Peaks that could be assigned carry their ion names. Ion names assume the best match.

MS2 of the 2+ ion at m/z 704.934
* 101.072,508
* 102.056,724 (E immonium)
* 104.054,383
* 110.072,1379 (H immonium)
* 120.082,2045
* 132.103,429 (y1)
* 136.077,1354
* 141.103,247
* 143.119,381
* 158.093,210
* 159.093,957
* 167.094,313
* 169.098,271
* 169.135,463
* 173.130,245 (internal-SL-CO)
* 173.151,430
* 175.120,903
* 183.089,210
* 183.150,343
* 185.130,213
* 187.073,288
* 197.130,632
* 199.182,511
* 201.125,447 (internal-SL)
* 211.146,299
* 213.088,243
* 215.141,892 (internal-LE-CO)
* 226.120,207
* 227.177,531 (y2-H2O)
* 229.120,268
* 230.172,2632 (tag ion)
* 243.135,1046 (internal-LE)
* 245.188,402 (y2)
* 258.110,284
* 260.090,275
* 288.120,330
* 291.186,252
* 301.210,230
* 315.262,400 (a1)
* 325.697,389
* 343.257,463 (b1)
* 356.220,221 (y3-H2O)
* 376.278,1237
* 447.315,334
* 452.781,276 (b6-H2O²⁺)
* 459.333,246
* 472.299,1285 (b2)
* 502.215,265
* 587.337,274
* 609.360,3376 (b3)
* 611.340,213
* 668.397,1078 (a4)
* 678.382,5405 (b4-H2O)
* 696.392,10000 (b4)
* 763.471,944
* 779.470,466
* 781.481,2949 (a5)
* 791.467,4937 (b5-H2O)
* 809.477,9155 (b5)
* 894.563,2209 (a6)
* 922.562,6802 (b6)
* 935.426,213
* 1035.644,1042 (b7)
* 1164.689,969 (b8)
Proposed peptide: (+229.16)-IEHSLLLEIL
How sure: 0.99
Next best: n/a
Modifications: a TMT 6/10/11-plex tag on the N-terminus
Chemical formula: C63[13C]4H114N13[15N]O18
Calculated monoisotopic mass: 1407.8540 Da
Matched intensity: 77%
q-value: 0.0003
Protein match: Acetylglutamate kinase (argB, Q0KF61)
Position in protein: 284-293
Organism: Cupriavidus necator
Observed mass: 1407.853 Da
Peptide ends: one end was not made by the enzyme

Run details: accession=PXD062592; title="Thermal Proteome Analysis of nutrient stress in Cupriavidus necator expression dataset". Taxon: Cupriavidus necator H16. Peptides were generated by digestion with trypsin. Data acquired on Q Exactive. Fragment m/z values are singly charged equivalents where a charge could be assigned, and as recorded otherwise.